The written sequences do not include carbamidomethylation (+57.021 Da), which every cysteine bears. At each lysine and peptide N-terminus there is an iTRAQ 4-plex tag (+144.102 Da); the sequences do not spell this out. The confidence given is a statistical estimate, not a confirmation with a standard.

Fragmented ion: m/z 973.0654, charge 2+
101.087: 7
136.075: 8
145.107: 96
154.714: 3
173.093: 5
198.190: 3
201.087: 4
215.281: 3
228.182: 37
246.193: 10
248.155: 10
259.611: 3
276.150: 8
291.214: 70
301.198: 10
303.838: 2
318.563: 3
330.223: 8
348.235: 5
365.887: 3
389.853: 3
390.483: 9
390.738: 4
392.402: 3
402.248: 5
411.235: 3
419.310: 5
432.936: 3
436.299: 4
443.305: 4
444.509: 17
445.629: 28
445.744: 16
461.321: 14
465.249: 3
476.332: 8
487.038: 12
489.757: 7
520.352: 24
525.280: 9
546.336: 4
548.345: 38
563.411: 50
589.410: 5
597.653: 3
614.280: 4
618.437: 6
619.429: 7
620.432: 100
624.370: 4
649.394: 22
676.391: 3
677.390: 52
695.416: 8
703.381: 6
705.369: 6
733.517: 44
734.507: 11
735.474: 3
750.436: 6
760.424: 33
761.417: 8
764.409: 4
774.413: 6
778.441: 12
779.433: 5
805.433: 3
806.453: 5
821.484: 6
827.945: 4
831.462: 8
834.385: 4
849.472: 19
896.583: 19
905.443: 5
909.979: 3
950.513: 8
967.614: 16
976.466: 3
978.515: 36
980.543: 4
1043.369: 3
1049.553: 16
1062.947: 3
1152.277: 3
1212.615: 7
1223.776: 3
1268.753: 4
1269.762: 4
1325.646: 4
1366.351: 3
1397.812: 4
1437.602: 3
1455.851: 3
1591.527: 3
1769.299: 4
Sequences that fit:
  MKETAEAYLGKK - firm
PTMs: only the fixed ones; Chemical formula: C76[13C]12H149N19[15N]4O23S; Precursor mass error: -2.0 ppm; Share of listed intensity explained: 66%; Backbone bonds with an ion: 11 of 11; Observed mass: 1944.116 Da
Interpreted peaks: 136.075: immonium Y, 145.107: whole tag, 173.093: internal TA, 201.087: internal AE, 248.155: a(1), 276.150: b(1), 291.214: y(1), 330.223: internal GK, 402.248: internal KE, 489.757: b(6)++, 520.352: a(2), 525.280: b(7)++, 548.345: b(2), 563.411: y(2), 620.432: y(3), 649.394: a(3), 677.390: b(3), 733.517: y(4), 750.436: a(4), 760.424: b(4)-H2O, 761.417: b(4)-NH3, 778.441: b(4), 821.484: a(5), 831.462: b(5)-H2O, 849.472: b(5), 896.583: y(5), 967.614: y(6), 978.515: b(6), 1049.553: b(7), 1212.615: b(8), 1268.753: y(9), 1269.762: y(9) isotope

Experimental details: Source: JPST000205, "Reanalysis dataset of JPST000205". Taxonomy: Homo sapiens. iTRAQ 4-plex labelled peptides from HCT116 clones, SCX fractionation, reversed-phase LC-MS/MS on LTQ Orbitrap Velos with HCD (and CID) fragmentation. Sample conditions: strain: HCT116; material: cells; health: colorectal cancer; itraq mix: metastatic clone (116, 117) vs non-metastatic parent clone (114, 115). The proteins had been digested by trypsin. Analysis was carried out on LTQ Orbitrap Velos.